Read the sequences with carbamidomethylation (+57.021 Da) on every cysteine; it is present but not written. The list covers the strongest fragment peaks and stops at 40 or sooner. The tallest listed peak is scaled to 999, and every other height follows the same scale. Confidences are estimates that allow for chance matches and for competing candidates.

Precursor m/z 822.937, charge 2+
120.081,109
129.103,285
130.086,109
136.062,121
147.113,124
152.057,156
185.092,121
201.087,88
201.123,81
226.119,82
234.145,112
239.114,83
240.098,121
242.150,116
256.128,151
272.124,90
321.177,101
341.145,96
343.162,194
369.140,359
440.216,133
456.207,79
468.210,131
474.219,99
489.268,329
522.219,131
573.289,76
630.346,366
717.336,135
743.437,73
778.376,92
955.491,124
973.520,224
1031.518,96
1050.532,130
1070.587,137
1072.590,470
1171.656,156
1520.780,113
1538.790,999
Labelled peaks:
ion	m/z
y1-H2O	129.103
y1-NH3	130.086
y1	147.113
b2-H2O	185.092
b3-H2O	256.128
int(AEA)	272.124
b5-H2O	456.207
b5	474.219
b6	573.289
y5	630.346
y6	743.437
y8	973.520
y9	1072.590
y10	1171.656
Top candidate: TTAEAVVTEIPKEEK - probable, 90%
Molecular formula: C71H121N17O27 | Monoisotopic mass: 1643.8618 Da | Bonds covered: 6 of 14 | Observed mass: 1643.859 Da | Order not shown by the fragments: T1-A5, T8-E9, P11-E14

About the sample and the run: The sample under study is from Mus musculus. Experimental condition: strain: NOD; material: pancreatic islets. The enzyme used for digestion was trypsin. Instrument used: timsTOF. Fragment m/z values are singly charged equivalents where a charge could be assigned, and as recorded otherwise.